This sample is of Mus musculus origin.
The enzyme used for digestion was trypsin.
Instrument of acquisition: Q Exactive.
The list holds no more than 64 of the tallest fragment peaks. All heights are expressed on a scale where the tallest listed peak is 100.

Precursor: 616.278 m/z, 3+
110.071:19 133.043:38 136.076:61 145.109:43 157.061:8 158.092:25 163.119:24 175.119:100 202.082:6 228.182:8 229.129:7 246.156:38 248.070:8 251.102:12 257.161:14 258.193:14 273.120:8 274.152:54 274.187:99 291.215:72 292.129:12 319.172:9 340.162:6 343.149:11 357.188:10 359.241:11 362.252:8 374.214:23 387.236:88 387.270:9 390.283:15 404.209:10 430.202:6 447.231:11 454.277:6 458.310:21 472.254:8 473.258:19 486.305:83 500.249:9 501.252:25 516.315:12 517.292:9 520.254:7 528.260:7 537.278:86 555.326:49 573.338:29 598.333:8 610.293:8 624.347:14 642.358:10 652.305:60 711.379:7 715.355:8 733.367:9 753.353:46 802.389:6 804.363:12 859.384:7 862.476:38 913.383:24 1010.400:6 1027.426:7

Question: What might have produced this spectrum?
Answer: (+144.10)-ELVSC(+57.02)SNC(+57.02)TDYQAR
Confidence: 99%

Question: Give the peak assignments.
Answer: 133.043 = immonium C(cam), 136.076 = immonium Y, 145.109 = cleaved tag, 158.092 = y1-NH3, 175.119 = y1, 202.082 = int. SN, 229.129 = y2-NH3, 246.156 = y2, 248.070 = int. SC(+57.02), 274.152 = b1, 292.129 = int. YQ, 357.188 = y3-NH3, 359.241 = a2, 374.214 = y3, 387.236 = b2, 458.310 = a3, 486.305 = b3, 520.254 = y4-NH3, 537.278 = y4, 555.326 = b4-H2O, 573.338 = b4, 652.305 = y5, 715.355 = b5-H2O, 733.367 = b5, 753.353 = y6, 802.389 = b6-H2O, 913.383 = y7, 1010.400 = y8-NH3, 1027.426 = y8